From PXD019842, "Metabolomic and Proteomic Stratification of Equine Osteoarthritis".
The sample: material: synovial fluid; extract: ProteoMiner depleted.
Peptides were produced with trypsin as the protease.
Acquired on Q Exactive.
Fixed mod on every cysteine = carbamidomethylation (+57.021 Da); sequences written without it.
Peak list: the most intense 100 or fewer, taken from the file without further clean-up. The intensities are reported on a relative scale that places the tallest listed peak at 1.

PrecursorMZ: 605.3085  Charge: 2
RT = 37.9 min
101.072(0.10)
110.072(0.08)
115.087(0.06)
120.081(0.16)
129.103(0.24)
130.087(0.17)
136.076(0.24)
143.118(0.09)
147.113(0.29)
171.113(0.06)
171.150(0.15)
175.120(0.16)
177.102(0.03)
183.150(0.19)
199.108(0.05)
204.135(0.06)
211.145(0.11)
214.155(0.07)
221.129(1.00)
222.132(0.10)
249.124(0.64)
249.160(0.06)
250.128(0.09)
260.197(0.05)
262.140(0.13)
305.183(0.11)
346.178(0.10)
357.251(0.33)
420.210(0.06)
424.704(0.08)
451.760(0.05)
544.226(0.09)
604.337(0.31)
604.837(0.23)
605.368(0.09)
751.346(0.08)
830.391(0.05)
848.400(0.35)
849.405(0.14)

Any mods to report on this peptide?
None.

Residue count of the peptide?
It has 11 residues.

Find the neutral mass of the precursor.
1208.602 Da, found by subtracting 1.00728 from the m/z and multiplying the difference by 2.

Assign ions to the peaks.
147.11: y1+ +K
204.14: y2+ +G
305.18: y3+ +T
420.21: y4+ +D
751.35: y7+ +TTE
848.40: y8+ +P
424.70: y8++
249.12: b2+ +TF
129.10: y1-H2O+
130.09: y1-NH3+
830.39: y8-H2O+
221.13: a2+
171.11: int PT-CO
183.15: int IP-CO
199.11: int PT
211.15: int IP
544.23: int PTTED
120.08: Imm-F
222.13: a2+ isotope
250.13: b2+ isotope
849.41: y8+ isotope

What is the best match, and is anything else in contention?
TFIPTTEDTGK 99%